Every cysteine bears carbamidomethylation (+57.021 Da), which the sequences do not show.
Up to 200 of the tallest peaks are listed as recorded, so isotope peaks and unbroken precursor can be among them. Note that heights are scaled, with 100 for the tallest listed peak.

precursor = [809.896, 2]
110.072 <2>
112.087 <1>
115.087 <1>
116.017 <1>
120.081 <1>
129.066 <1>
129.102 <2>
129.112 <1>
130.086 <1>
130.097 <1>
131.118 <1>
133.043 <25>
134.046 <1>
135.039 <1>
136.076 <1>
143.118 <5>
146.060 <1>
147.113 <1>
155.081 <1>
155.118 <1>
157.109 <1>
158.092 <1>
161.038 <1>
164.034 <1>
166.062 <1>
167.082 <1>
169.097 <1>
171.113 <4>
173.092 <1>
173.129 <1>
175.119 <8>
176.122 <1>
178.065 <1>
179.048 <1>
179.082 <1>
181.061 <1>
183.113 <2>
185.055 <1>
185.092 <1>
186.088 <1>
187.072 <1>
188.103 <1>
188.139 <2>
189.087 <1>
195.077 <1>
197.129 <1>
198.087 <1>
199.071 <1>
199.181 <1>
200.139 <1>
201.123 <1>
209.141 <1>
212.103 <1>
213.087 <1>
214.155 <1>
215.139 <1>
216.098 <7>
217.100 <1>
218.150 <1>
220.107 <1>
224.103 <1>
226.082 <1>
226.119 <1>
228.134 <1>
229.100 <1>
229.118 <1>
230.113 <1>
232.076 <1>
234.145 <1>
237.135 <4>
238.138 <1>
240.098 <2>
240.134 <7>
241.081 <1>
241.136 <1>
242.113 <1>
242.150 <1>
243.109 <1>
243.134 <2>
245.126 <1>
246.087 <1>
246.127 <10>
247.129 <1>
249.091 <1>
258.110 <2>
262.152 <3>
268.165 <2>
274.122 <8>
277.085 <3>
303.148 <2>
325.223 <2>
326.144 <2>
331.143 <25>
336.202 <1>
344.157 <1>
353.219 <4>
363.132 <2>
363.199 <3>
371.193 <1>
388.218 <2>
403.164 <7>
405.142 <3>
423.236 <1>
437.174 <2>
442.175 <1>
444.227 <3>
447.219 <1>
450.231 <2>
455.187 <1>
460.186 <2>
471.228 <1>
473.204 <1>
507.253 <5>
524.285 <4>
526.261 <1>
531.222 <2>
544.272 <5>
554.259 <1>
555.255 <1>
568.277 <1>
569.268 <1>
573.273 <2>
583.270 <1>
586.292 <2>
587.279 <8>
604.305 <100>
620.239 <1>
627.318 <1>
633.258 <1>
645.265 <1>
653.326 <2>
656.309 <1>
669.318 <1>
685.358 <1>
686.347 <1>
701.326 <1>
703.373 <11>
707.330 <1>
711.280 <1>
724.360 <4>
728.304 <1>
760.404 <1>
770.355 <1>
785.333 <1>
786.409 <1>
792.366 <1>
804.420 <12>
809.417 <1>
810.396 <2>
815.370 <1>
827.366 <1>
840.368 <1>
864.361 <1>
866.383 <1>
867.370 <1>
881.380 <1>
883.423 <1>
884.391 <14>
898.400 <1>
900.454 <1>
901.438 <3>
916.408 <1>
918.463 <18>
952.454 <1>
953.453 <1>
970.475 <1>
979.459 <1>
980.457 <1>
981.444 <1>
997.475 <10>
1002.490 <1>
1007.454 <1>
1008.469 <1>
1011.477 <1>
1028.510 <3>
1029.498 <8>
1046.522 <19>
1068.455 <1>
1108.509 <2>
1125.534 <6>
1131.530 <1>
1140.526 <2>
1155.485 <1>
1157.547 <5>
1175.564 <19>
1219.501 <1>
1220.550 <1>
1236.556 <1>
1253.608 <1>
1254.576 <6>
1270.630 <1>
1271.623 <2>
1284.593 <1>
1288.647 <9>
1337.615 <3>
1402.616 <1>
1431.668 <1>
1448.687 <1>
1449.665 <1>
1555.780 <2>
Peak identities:
ion	m/z
y1	175.119
y2	262.152
y3	363.199
y4	450.231
y5	507.253
y6	604.305
y7	703.373
y8	804.420
y9	918.463
y10	1046.522
y11	1175.564
y12	1288.647
y13	1448.687
b2	171.113
b3	331.143
b4	444.227
b5	573.273
b6	701.326
b7	815.370
y1-H2O	157.109
y1-NH3	158.092
y2-NH3	245.126
y6-H2O	586.292
y6-NH3	587.279
y7-H2O	685.358
y7-NH3	686.347
y8-H2O	786.409
y9-H2O	900.454
y9-NH3	901.438
y10-H2O	1028.510
y10-NH3	1029.498
y11-H2O	1157.547
y12-H2O	1270.630
y12-NH3	1271.623
b5-H2O	555.255
b8-H2O	898.400
b9-H2O	997.475
a2	143.118
a3	303.148
internal-PG	155.081
internal-TV-CO	173.129
internal-TV-H2O	183.113
internal-NT-CO	188.103
internal-ST	189.087
internal-VP	197.129
internal-NT-H2O	198.087
internal-TV	201.123
internal-LE-CO	215.139
internal-NT	216.098
internal-PGS-H2O	224.103
internal-EQ-CO	230.113
internal-EQ-H2O	240.098
internal-PGS	242.113
internal-QN	243.109
internal-LE	243.134
internal-LC-CO	246.127
internal-EQ	258.110
internal-LC	274.122
internal-QNT-H2O	326.144
internal-QNT	344.157
internal-LEQ	371.193
internal-CLE	403.164
internal-CLEQ	531.222
immonium R-NH3	112.087
immonium R	129.112
immonium C(cam)	133.043
immonium C(cam) 13C	134.046
y1 13C	176.122
internal-NT 13C	217.100
internal-LC-CO 13C	247.129
What it could be:
#1 GLCLEQNTVPGSTSR [99%]
Modified residues: only the fixed ones
Formula: C65H111N21O25S
Backbone bonds with an ion: 13 of 14
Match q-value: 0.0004

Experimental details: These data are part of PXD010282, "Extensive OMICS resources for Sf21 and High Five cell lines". The study covers Spodoptera frugiperda and Trichoplusia ni. Experimental condition: strain: Sf21; material: cells; extract: tryptic peptides, high pH reversed-phase prefractionated; method: MaxQuant Andromeda peak list, HCD FTMS. Peptides were produced with trypsin as the protease. Fragment m/z values are singly charged equivalents where a charge could be assigned, and as recorded otherwise.